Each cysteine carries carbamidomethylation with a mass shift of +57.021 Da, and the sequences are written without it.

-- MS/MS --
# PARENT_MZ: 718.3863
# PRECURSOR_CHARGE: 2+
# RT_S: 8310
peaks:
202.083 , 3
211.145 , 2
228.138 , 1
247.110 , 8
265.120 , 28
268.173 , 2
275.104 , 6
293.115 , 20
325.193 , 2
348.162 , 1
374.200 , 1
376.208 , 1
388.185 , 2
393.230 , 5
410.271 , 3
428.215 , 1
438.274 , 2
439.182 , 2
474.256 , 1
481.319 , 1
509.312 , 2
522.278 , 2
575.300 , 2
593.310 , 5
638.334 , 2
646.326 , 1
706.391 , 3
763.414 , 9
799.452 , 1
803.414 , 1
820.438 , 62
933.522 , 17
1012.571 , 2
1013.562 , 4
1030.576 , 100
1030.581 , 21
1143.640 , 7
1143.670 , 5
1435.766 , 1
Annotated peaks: 393.23 = y3+ +FAR | 522.28 = y4+ +E | 593.31 = y5+ +A | 706.39 = y6+ +L | 763.41 = y7+ +G | 820.44 = y8+ +G | 933.52 = y9+ +I | 1030.58 = y10+ +P | 1143.67 = y11+ +L | 293.12 = b2+ +EY | 575.30 = y5-H2O+ | 803.41 = y8-NH3+ | 1012.57 = y10-H2O+ | 1013.56 = y10-NH3+ | 275.10 = b2-H2O+ | 388.19 = b3-H2O+ | 265.12 = a2+ | 1435.77 = p+ | 211.15 = int. LP | 228.14 = int. IGG | 438.27 = int. PIGGL | 509.31 = int. PIGGLA
Leading candidate: EYLPIGGLAEFAR
Est. probability: 0.99
Elemental formula: C67H102N16O19
Mass error: +5.1 ppm
Intensity explained: 82%
Backbone bonds with an ion: 9 of 12
Order taken from the database: E1-Y2, F11-R13

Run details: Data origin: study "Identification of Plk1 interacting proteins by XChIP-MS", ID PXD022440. Source species: Xenopus laevis. Sample details: material: chromatin immunoprecipitate from sperm nuclei replicated in egg extract; extract: formaldehyde cross-linked chromatin immunoprecipitation, in-gel tryptic digest. Enzymatic digestion was performed using trypsin. Source instrument: TripleTOF 4600.